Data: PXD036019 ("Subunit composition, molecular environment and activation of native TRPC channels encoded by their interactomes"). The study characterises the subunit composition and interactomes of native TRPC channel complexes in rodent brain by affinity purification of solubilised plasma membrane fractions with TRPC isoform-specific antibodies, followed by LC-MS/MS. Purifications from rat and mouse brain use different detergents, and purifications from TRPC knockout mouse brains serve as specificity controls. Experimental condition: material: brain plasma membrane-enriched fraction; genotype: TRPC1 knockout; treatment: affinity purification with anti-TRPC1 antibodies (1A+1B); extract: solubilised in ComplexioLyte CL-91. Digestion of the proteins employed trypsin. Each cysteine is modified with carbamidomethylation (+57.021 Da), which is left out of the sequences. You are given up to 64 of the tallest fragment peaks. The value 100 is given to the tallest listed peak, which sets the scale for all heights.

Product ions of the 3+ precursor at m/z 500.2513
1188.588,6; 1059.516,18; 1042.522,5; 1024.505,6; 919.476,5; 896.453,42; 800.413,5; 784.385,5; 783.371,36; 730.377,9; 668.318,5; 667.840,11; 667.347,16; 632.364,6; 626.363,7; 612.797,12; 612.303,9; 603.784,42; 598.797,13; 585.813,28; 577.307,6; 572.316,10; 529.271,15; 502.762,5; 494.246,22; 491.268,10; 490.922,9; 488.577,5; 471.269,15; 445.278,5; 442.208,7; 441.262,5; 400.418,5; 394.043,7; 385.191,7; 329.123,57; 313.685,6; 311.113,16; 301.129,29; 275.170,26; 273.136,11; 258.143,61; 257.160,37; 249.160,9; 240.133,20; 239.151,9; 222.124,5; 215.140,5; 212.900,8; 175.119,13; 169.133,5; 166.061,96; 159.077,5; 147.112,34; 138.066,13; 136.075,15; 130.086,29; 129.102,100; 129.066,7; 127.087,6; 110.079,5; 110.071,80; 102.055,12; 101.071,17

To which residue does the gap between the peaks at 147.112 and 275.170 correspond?
It works out to 128.058, which fits glutamine (Q) (residue mass 128.059).

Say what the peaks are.
147.112 is y1, 275.170 is y2, 730.377 is y7, 529.271 is y10^2, 585.813 is y11^2, 667.347 is y12^2, 166.061 is b1, 329.123 is b2, 442.208 is b3, 385.191 is b6^2, 129.102 is y1-18, 130.086 is y1-17, 257.160 is y2-18, 258.143 is y2-17, 311.113 is b2-18, 603.784 is b11-18^2, 138.066 is a1, 301.129 is a2, 494.246 is precursor-18^3, 441.262 is int(LGNR), 101.071 is imm. Q, 110.071 is imm. H, 136.075 is imm. Y, 667.840 is y12^2 iso1

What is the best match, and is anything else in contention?
1) (fo)-HYLGNRPVGSDQK 90%

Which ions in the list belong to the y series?
y1, y2, y7, y10, y11 and y12.

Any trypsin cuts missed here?
None present.